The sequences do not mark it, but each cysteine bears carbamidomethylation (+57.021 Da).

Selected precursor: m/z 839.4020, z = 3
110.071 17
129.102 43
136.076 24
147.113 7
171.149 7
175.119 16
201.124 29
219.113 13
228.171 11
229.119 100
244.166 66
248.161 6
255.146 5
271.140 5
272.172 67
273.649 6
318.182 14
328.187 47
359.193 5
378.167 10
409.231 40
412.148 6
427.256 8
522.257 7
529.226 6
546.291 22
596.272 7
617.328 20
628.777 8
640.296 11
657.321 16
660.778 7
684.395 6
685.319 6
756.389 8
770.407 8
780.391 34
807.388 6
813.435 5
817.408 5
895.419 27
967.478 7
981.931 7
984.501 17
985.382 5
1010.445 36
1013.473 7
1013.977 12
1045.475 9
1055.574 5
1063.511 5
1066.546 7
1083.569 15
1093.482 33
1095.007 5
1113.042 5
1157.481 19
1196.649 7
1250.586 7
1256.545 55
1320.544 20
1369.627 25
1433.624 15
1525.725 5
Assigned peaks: 110.071 [immonium H], 136.076 [immonium Y], 175.119 [y1], 201.124 [a2], 228.171 [int. VK], 229.119 [b2], 255.146 [y2-NH3], 271.140 [int. NGV], 272.172 [y2], 273.649 [y4²⁺], 328.187 [b3], 409.231 [y3], 427.256 [b4], 546.291 [y4], 617.328 [y5], 628.777 [y10-CH4SO²⁺], 660.778 [y10²⁺], 684.395 [b6], 780.391 [y6], 813.435 [b7], 895.419 [y7], 967.478 [b9-NH3], 984.501 [b9], 1010.445 [y8], 1013.473 [y17-CH4SO²⁺], 1013.977 [y17-CH4SO²⁺ 13C], 1045.475 [y17²⁺], 1055.574 [a10], 1066.546 [b10-NH3], 1083.569 [b10], 1093.482 [y9-CH4SO], 1095.007 [y18²⁺], 1157.481 [y9], 1196.649 [b11], 1256.545 [y10-CH4SO], 1320.544 [y10], 1369.627 [y11-CH4SO], 1433.624 [y11], 1525.725 [y13-CH4SO]
Top hit: VEVVKEENGVIYM[Oxidation]DDYAHHPR
Certainty: 0.99
Competing matches: n/a
Modified residues: oxidation on M13 | Intensity explained: 74% | Order not fixed by the main ion series: V1-E2, K5-E6, N8-G9

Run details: The origin of the sample is Borreliella burgdorferi. The sample: run type: fraction series; strain: B31-5A4; extract: total proteome, high pH reversed-phase fractionation; fraction: fraction 12.